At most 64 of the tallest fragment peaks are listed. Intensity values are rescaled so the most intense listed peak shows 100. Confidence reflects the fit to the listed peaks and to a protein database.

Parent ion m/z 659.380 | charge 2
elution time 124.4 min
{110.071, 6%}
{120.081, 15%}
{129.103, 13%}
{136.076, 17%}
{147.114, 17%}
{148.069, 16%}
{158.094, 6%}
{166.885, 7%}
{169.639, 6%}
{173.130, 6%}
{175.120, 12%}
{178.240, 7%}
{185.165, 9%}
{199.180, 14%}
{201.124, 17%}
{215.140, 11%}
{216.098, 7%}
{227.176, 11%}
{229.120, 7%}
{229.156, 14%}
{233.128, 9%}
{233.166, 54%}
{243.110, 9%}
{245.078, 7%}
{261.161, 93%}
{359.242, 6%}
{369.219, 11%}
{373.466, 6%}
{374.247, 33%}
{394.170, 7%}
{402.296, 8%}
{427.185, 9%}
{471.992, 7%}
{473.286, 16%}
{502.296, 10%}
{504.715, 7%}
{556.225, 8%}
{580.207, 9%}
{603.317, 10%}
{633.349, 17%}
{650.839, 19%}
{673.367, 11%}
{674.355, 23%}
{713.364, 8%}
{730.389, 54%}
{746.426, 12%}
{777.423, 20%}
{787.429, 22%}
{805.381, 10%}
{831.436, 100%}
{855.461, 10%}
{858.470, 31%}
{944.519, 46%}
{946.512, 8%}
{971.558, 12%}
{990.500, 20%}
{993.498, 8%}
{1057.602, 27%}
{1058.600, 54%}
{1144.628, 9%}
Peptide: LFLITGAEANIR (0.99)
Formula: C60H100N16O17; Theoretical neutral mass: 1316.7452 Da; Intensity explained: 49%; From protein: Ribosomal RNA-processing protein 42 (exos-7, G5EDS8); Residues: 11-22; Organism: Caenorhabditis elegans; Measured neutral mass: 1316.745 Da; Residues whose order the peaks leave open: L1-F2, A7-E8, A9-I11
Peak annotations: 175.12 y1 | 473.29 y4 | 673.37 y6 | 730.39 y7 | 831.44 y8 | 944.52 y9 | 1057.60 y10 | 261.16 b2 | 374.25 b3 | 158.09 y1-17 | 713.36 y7-17 | 233.17 a2 | 199.18 int(LI-28) | 215.14 int(IT) | 227.18 int(LI) | 120.08 imm. F

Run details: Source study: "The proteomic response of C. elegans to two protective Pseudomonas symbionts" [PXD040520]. Taxon: Caenorhabditis elegans. Sample conditions: material: whole body; genotype: wild type; treatment: Pseudomonas lurida MYb11; time: 12 h post L4 (young adult); medium: peptone-free medium plates. Protein digestion was performed with trypsin. Fragment spectra were generated by HCD and measured on Orbitrap Fusion Lumos.